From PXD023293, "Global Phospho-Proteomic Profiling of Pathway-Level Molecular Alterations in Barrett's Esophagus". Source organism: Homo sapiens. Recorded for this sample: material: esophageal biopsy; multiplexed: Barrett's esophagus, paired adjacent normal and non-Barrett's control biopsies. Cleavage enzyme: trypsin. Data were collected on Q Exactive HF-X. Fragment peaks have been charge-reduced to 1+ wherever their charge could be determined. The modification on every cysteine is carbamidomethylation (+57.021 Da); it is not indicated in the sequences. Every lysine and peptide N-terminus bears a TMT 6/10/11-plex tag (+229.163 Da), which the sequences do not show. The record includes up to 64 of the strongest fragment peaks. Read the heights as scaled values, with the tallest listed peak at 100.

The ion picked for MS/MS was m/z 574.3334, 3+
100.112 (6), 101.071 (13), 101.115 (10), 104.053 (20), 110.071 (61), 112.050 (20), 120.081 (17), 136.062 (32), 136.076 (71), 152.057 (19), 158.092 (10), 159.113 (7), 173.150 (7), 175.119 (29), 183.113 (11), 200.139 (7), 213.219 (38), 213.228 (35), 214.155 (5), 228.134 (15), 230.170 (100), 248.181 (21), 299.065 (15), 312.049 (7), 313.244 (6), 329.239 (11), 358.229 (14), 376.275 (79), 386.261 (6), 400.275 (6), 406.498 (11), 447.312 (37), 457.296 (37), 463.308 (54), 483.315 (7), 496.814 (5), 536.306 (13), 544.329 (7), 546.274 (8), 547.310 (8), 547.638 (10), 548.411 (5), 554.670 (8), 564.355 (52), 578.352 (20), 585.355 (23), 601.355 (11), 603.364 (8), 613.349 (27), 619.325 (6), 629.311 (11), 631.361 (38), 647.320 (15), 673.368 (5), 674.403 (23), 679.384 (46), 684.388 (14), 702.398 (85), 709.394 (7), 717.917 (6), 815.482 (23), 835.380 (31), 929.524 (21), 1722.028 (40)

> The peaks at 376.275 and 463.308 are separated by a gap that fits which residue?
gap=87.033; residue=serine (S); residue mass=87.032

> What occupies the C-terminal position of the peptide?
Lysine (K).

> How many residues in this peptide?
It contains 12 residues.

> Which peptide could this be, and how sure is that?
QVSSALNLDTSK - 0.99

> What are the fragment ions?
- y1, 376.275
- y2, 463.308
- y3, 564.355
- y4, 679.384
- b1, 358.229
- b2, 457.296
- b3, 544.329
- b4, 631.361
- b5, 702.398
- b6, 815.482
- b7, 929.524
- b4-H2O, 613.349
- b5-H2O, 684.388
- a4, 603.364
- a5, 674.403
- imm Q, 101.071
- whole tag, 230.170

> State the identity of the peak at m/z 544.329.
Peak at m/z 544.329, assigned b3: the first 3 residues (QVS), charge 1+.

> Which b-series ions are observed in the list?
b1, b2, b3, b4, b5, b6 and b7.

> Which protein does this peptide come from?
Neuroblast differentiation-associated protein AHNAK (AHNAK, Q09666), residues 5601 to 5612.